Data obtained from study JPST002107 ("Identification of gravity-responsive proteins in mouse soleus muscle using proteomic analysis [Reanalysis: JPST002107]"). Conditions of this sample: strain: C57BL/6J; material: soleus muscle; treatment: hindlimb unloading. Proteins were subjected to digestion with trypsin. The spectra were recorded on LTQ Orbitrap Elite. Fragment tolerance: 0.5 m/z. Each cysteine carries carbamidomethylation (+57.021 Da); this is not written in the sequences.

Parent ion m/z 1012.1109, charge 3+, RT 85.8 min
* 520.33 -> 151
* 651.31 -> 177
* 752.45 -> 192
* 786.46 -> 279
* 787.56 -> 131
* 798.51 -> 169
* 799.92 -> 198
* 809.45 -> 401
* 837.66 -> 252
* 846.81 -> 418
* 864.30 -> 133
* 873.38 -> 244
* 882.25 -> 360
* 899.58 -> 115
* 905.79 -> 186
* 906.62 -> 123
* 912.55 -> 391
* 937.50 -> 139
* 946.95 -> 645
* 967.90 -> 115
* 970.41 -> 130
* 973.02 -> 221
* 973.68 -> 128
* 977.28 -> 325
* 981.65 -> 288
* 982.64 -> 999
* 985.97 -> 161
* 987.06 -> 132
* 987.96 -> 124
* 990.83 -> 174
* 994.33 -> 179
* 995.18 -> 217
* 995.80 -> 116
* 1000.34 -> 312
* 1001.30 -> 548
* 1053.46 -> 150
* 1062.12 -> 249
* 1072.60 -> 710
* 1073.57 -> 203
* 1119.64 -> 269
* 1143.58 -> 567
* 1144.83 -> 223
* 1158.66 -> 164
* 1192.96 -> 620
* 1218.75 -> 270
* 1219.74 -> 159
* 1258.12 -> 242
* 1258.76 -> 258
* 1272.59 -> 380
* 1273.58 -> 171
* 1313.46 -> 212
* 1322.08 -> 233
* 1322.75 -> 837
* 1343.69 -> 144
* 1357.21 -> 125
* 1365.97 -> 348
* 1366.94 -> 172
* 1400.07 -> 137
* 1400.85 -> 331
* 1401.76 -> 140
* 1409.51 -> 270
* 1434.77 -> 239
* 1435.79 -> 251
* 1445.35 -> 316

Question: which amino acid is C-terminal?
K (lysine).

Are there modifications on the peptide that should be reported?
No, none.

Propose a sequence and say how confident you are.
{"RGTGGDSGPEEDYLSLGAEACNFMQSSAK": "99%"}

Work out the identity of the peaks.
520.33 → y5
651.31 → y6
752.45 → b15-18^2+
798.51 → y7
837.66 → b17-18^2+
846.81 → b17^2+
882.25 → b18^2+
912.55 → y8
937.50 → b19-18^2+
973.02 → b20-18^2+
1062.12 → b21^2+
1072.60 → y9
1073.57 → y9 iso1
1143.58 → y10
1158.66 → b12
1192.96 → b23^2+
1258.12 → b24^2+
1272.59 → y11
1273.58 → y11 iso1
1322.08 → b25^2+
1343.69 → y12
1365.97 → b26^2+
1400.85 → y13 or b27-17^2+
1409.51 → b27^2+
1434.77 → b14
1435.79 → b28-18^2+

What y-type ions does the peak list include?
y5, y6, y7, y8, y9, y10, y11 and y12.

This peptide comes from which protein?
Synaptopodin-2 (Synpo2, Q91YE8), residues 713 to 741.

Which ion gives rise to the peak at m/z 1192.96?
m/z 1192.96 corresponds to b23^2+, i.e. the first 23 residues (RGTGGDSGPEEDYLSLGAEACNF), charge 2+.